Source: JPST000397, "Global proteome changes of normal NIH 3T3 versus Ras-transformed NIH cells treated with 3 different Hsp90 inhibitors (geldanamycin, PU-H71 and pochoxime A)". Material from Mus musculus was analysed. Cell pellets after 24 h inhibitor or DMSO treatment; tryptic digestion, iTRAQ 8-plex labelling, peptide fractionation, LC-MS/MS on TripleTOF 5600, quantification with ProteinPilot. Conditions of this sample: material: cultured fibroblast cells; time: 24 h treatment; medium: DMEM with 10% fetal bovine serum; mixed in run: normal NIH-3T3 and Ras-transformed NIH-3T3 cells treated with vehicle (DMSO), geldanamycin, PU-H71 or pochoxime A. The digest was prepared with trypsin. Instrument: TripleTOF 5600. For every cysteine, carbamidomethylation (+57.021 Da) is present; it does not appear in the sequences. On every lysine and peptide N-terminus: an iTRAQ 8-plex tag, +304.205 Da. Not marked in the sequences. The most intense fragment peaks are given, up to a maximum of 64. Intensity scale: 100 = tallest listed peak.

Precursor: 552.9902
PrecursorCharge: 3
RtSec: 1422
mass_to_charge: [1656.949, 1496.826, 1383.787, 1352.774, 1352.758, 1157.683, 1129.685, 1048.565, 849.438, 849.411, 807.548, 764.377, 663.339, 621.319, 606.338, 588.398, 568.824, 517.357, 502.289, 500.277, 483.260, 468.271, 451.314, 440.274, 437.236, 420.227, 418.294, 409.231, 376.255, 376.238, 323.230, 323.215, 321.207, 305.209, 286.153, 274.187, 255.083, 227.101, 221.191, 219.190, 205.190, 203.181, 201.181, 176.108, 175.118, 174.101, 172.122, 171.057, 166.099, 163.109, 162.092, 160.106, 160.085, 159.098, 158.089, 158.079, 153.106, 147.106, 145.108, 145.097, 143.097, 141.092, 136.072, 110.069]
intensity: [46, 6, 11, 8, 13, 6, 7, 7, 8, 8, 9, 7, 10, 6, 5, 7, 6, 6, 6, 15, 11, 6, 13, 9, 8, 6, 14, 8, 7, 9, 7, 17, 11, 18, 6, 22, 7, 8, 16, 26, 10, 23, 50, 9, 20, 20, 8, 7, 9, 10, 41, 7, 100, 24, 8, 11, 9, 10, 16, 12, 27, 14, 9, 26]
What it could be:
#1 AKWYPEVR (probable, 90%)
PTMs: only the fixed ones
Elemental formula: C64[13C]14H121N19[15N]2O18
Precursor mass error: -7.3 ppm
Fragment annotation: y(1) (175.118), y(2) (274.187), y(4) (500.277), y(5) (663.339), y(6) (849.438), b(1) (376.255), b(4) (1157.683), b(6) (1383.787), y(4)-17 (483.260)